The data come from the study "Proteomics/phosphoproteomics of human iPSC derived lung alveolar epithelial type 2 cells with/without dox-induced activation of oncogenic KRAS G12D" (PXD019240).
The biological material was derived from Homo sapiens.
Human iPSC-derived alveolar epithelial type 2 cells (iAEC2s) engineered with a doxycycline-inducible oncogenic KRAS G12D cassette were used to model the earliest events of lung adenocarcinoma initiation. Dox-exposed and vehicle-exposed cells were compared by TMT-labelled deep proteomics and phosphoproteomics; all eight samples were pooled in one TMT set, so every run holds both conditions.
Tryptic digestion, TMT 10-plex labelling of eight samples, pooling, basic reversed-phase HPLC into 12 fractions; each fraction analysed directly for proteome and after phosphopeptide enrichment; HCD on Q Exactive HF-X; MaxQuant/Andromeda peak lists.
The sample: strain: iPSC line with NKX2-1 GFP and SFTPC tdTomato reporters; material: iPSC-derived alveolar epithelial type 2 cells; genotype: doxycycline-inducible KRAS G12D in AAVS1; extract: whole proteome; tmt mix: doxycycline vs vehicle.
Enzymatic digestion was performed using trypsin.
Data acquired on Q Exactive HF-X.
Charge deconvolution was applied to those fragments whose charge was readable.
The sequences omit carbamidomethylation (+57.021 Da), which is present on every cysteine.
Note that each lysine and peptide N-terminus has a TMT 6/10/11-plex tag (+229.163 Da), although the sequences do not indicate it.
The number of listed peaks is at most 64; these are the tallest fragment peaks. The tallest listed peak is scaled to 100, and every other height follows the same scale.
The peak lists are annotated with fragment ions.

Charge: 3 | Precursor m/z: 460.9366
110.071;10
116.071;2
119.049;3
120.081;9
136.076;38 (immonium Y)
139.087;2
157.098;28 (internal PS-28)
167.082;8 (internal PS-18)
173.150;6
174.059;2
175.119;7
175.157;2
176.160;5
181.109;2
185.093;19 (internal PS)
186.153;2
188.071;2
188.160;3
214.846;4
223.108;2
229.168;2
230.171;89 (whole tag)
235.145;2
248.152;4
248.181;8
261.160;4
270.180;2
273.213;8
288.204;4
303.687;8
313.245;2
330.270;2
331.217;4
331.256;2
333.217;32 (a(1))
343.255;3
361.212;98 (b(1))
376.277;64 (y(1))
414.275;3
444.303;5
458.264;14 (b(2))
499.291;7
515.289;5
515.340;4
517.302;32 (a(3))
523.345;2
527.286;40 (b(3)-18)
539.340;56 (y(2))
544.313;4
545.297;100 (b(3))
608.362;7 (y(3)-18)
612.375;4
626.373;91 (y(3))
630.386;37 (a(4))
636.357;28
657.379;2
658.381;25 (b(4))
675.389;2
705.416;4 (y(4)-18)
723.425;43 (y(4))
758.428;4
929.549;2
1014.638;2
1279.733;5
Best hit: MPSLPSYK
Reliability: confident
Monoisotopic mass: 1379.7889 Da
Intensity explained: 81%
Bond coverage: 7 of 7
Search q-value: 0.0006
Protein: Transketolase (TKT, P29401)
Location: 303-310
Taxon: Homo sapiens
Order not fixed by the main ion series: none